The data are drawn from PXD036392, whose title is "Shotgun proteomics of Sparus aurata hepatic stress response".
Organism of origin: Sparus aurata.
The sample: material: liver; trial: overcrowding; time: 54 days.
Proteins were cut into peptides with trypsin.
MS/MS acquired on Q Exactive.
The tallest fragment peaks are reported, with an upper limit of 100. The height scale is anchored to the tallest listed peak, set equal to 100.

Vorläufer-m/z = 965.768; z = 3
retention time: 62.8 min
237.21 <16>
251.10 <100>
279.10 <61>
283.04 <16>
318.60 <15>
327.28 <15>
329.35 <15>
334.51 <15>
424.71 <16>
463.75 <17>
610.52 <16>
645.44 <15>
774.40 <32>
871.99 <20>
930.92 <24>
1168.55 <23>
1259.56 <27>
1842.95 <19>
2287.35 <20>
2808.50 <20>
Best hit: DYVATEQLDGDNKYDAGEHGLQEAEK (60%); else other (40%)
Observed mass: 2894.282 Da
Ions assigned: 774.40 [y7], 1168.55 [y11], 930.92 [y17^2], 1259.56 [y23^2], 279.10 [b2 +DY], 251.10 [a2]